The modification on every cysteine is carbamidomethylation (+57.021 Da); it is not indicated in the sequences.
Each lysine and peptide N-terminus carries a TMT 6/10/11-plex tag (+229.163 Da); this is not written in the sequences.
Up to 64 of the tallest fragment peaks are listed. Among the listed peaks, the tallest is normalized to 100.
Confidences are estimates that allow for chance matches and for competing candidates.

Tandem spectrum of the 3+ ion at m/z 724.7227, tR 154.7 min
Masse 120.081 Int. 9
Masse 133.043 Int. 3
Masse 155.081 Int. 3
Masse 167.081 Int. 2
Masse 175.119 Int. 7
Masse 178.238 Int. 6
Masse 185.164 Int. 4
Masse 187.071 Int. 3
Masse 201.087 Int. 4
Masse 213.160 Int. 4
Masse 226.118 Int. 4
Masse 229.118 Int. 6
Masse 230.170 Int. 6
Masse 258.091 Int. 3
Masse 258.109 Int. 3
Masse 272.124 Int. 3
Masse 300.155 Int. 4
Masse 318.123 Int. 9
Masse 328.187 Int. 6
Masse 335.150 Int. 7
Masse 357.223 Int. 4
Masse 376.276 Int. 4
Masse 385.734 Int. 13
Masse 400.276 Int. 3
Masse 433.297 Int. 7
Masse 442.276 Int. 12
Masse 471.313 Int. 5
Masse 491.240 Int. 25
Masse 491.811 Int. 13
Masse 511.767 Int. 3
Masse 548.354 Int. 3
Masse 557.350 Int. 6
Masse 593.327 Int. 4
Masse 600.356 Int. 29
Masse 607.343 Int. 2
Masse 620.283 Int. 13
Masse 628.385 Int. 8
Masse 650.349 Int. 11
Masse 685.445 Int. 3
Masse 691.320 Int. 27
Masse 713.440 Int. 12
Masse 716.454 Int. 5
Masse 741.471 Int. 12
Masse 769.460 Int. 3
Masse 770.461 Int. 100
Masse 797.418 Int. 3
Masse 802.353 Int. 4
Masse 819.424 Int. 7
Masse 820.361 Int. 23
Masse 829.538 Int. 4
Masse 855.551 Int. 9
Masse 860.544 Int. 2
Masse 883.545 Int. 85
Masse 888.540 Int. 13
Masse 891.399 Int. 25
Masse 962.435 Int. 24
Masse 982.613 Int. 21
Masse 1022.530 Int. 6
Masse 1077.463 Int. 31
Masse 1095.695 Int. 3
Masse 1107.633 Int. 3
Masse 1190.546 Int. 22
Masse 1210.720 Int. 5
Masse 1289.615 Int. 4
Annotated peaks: imm C(cam) at 133.043 | y1 at 175.119 | int LV-CO at 185.164 | int DA at 187.071 | int AE at 201.087 | int LV at 213.160 | int LD at 229.118 | cleaved tag at 230.170 | int DAA at 258.109 | int AAE at 272.124 | int ELG at 300.155 | y2-NH3 at 318.123 | int VLD at 328.187 | y2 at 335.150 | b2 at 400.276 | b3 at 471.313 | y4 at 491.240 | b4 at 600.356 | y5 at 620.283 | a5 at 685.445 | y6 at 691.320 | b5 at 713.440 | b6 at 770.461 | y7-H2O at 802.353 | y7 at 820.361 | a7 at 855.551 | b7 at 883.545 | y8 at 891.399 | y9 at 962.435 | b8 at 982.613 | y10 at 1077.463 | b9 at 1095.695 | y11 at 1190.546 | b10 at 1210.720 | y12 at 1289.615
Sequence: GLAELGLVLDAAEAEGVCR
Conf.: confident
PTMs: only the fixed ones
Monoisotopic mass: 2171.1459 Da
Precursor error: +0.2 ppm
Explained intensity: 76%
Cleavages seen: 16 of 18
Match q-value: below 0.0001

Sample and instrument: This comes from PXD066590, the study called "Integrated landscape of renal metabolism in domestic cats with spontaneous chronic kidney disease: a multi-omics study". organism=Felis catus. Sample details: material: kidney medulla. The protein sample was treated with trypsin for digestion. What were the spectra measured on? Orbitrap Fusion Lumos.